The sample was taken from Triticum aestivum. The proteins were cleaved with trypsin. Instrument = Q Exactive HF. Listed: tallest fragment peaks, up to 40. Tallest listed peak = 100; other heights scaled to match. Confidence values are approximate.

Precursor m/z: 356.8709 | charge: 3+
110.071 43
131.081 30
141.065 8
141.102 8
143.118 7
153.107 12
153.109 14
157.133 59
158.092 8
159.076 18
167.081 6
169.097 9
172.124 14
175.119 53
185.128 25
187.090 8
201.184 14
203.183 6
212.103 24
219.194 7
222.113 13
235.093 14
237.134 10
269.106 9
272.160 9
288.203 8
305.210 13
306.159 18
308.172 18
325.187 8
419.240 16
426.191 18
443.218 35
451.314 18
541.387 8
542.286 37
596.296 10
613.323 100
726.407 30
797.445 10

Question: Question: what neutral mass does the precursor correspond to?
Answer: Taking the proton mass 1.00728 off the m/z and then multiplying by 3 gives 1067.591 Da.

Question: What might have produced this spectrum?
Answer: LASAIAVHMR - 99%

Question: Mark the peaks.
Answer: y5 = 613.323 | a2 = 157.133 | y1 = 175.119 | imm H = 110.071 | y4 = 542.286 | y3 = 443.218 | int. AS-CO = 131.081 | y6 = 726.407 | b2 = 185.128 | y3-NH3 = 426.191 | int. AS = 159.076 | y2 = 306.159 | int. AVH = 308.172 | y3^2+ = 222.113 | int. VH = 237.134 | y5-NH3 = 596.296 | y7 = 797.445 | int. HM = 269.106 | b3 = 272.160 | b4-H2O = 325.187 | int. AS-H2O = 141.065 | y1-NH3 = 158.092

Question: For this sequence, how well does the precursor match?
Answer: The mass error is -0.1 ppm, as the calculated m/z is 356.8709.

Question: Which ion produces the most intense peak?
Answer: m/z 613.323, ion y5, the last 5 residues (AVHMR), charge 1+.

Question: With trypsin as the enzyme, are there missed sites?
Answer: No missed sites.

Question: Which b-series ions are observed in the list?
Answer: b2 and b3.